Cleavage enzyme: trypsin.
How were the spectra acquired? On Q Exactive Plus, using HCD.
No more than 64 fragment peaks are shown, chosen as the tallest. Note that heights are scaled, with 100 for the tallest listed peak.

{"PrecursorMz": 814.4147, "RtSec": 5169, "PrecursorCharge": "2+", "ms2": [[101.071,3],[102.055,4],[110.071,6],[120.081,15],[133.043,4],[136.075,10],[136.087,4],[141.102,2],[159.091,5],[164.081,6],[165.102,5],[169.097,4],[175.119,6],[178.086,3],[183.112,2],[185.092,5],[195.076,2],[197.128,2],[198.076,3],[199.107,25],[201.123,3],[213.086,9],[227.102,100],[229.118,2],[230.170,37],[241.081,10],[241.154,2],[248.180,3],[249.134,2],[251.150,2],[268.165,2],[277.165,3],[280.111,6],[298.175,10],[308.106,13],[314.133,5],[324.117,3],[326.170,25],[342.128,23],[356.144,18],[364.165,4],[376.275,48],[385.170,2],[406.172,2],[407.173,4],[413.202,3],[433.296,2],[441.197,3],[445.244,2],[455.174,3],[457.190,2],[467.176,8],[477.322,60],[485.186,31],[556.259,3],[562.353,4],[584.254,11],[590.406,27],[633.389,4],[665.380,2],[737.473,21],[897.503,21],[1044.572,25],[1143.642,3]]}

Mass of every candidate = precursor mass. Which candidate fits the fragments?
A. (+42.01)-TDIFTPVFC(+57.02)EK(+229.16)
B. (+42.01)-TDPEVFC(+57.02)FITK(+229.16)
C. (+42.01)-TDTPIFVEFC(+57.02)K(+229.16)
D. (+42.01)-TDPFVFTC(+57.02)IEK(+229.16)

Chosen: B ((+42.01)-TDPEVFC(+57.02)FITK(+229.16)). In terms of matched b and y ions, the counts are 1 for A, 10 for B, 2 for C and 2 for D.

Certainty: high, 99%
Explained peaks:
- 102.055: imm(E)
- 120.081: imm(F)
- 133.043: imm(C(cam))
- 185.092: internal DP-CO
- 199.107: internal PE-CO
- 201.123: internal EV-CO
- 213.086: internal DP
- 227.102: internal PE
- 229.118: internal EV
- 230.170: tag ion
- 241.081: b2-H2O
- 280.111: internal FC(+57.02)-CO
- 308.106: internal FC(+57.02)
- 324.117: internal DPE-H2O
- 326.170: internal PEV
- 342.128: internal DPE
- 356.144: b3
- 376.275: y1
- 407.173: internal VFC(+57.02)
- 441.197: internal DPEV
- 455.174: internal FC(+57.02)F
- 457.190: a4
- 467.176: b4-H2O
- 477.322: y2
- 485.186: b4
- 556.259: a5
- 584.254: b5
- 590.406: y3
- 737.473: y4
- 897.503: y5
- 1044.572: y6
- 1143.642: y7